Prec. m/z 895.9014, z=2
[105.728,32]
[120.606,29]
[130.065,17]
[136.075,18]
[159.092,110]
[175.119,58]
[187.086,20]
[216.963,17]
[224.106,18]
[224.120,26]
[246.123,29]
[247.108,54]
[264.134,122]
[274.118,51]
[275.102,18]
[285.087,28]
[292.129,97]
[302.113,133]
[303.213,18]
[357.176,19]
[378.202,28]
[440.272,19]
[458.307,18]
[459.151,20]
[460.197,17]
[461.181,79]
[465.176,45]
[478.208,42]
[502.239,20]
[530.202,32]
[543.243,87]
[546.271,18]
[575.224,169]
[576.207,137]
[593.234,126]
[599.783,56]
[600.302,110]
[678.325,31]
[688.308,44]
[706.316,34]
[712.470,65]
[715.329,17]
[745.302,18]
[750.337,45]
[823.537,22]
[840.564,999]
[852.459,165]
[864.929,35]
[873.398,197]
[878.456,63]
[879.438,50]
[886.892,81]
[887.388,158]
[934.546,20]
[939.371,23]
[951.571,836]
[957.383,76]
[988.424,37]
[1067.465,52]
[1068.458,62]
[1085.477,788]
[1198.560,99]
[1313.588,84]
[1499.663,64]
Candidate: QYWDIPDGTDC(+57.02)HRK 99%
Mods: carbamidomethylation on C11; Theoretical neutral mass: 1789.7842 Da; Explained intensity: 53%; Source protein: NADH dehydrogenase [ubiquinone] 1 alpha subcomplex subunit 11 (NDUFA11, Q86Y39); Protein positions: 8-21; Precursor neutral mass: 1789.788 Da; Residues whose order the peaks leave open: Q1-Y2, G8-T9, R13-K14
Matched peaks: 303.213 -> y2 | 440.272 -> y3 | 600.302 -> y4 | 715.329 -> y5 | 873.398 -> y7 | 988.424 -> y8 | 1085.477 -> y9 | 543.243 -> y9(2+) | 1198.560 -> y10 | 599.783 -> y10(2+) | 1313.588 -> y11 | 1499.663 -> y12 | 750.337 -> y12(2+) | 292.129 -> b2 | 478.208 -> b3 | 593.234 -> b4 | 706.316 -> b5 | 1067.465 -> y9-H2O | 1068.458 -> y9-NH3 | 274.118 -> b2-H2O | 275.102 -> b2-NH3 | 460.197 -> b3-H2O | 461.181 -> b3-NH3 | 575.224 -> b4-H2O | 576.207 -> b4-NH3 | 688.308 -> b5-H2O | 264.134 -> a2 | 678.325 -> a5 | 886.892 -> precursor-H2O(2+) | 887.388 -> precursor-NH3(2+) | 302.113 -> internal WD | 465.176 -> internal YWD | 136.075 -> imm Y | 159.092 -> imm W

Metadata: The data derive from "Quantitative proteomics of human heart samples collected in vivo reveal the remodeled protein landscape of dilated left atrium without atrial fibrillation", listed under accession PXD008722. Derived from Homo sapiens. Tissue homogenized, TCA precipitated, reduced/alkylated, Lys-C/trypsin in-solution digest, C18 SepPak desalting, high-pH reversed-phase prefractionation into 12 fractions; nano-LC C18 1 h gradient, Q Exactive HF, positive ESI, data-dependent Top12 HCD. Recorded for this sample: material: right atrium biopsy; clinical group: mitral valve regurgitation; fraction: 5. Peptides were generated by digestion with trypsin. The experiment used HCD for fragmentation.